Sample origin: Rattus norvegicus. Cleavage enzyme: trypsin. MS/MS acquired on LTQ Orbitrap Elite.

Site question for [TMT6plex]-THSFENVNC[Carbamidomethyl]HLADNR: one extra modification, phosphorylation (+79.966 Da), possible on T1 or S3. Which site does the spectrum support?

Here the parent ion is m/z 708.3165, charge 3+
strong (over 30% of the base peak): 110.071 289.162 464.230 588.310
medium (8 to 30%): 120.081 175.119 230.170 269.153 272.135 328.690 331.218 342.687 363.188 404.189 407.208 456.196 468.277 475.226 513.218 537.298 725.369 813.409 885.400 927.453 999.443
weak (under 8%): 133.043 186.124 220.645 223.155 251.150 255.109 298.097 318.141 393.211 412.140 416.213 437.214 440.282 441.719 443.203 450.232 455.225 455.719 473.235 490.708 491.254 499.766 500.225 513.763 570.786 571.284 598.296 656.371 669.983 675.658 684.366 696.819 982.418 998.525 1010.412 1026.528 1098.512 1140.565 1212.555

The site that agrees with b(1)+ at 331.218 and b(2)+ at 468.277 is S3 and not T1. Modified at S3: [TMT6plex]-THS[Phospho]FENVNC[Carbamidomethyl]HLADNR.

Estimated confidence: near certain
Interpreted peaks: 110.071 H immonium | 120.081 F immonium | 133.043 C(cam) immonium | 175.119 y(1)+ | 223.155 int. HL-CO | 230.170 tag ion | 251.150 int. HL | 269.153 b(3)-H3PO4++ | 272.135 y(2)-NH3+ | 289.162 y(2)+ | 298.097 int. C[Carbamidomethyl]H | 318.141 b(3)++ | 331.218 b(1)+ | 342.687 b(4)-H3PO4++ | 363.188 y(6)++ | 404.189 y(3)+ | 407.208 b(5)-H3PO4++ | 412.140 int. NC[Carbamidomethyl]H | 437.214 int. HLAD | 440.282 a(2)+ | 443.203 y(7)++ | 456.196 b(5)++ | 464.230 b(6)-H3PO4++ | 468.277 b(2)+ | 475.226 y(4)+ | 500.225 y(8)++ | 513.218 b(6)++ | 513.763 b(7)-H3PO4++ | 537.298 b(3)-H3PO4+ | 570.786 b(8)-H3PO4++ | 571.284 y(5)-NH3+ | 588.310 y(5)+ | 675.658 precursor-H3PO4+++ | 684.366 b(4)-H3PO4+ | 725.369 y(6)+ | 813.409 b(5)-H3PO4+ | 885.400 y(7)+ | 927.453 b(6)-H3PO4+ | 982.418 y(8)-NH3+ | 999.443 y(8)+ | 1026.528 b(7)-H3PO4+ | 1098.512 y(9)+ | 1140.565 b(8)-H3PO4+ | 1212.555 y(10)+